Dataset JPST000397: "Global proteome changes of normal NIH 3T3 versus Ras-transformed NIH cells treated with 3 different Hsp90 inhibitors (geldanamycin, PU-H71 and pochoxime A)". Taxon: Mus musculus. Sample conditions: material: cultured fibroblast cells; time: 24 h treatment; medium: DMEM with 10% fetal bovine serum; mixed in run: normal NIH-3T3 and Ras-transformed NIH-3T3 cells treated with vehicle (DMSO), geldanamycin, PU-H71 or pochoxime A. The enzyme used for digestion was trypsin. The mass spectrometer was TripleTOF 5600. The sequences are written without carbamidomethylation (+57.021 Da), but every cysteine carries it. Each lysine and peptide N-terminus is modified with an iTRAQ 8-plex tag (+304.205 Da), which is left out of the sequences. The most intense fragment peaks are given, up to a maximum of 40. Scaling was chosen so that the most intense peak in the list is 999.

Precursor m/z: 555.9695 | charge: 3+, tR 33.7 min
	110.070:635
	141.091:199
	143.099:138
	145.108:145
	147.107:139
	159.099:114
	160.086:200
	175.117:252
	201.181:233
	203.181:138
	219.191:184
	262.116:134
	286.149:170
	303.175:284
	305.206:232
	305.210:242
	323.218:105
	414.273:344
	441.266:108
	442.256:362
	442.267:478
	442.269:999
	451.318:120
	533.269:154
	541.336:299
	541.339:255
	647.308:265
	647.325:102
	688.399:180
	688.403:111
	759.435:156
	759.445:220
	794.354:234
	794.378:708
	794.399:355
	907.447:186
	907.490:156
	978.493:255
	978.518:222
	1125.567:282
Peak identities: [(175.12, "y1"), (303.18, "y2"), (533.27, "y4"), (647.31, "y5"), (794.38, "y6"), (907.45, "y7"), (978.49, "y8"), (1125.57, "y9"), (442.27, "b1"), (541.34, "b2"), (688.40, "b3"), (759.45, "b4"), (286.15, "y2-NH3"), (414.27, "a1"), (262.12, "internal FN"), (110.07, "Imm-H"), (305.21, "tag ion")]
Putative peptide: HVFAIFNTEQR
ID confidence: likely, 65%
Other possibilities: HVFALFNTEQR, unlikely, 35%
The I/L forms fit the peaks equally well.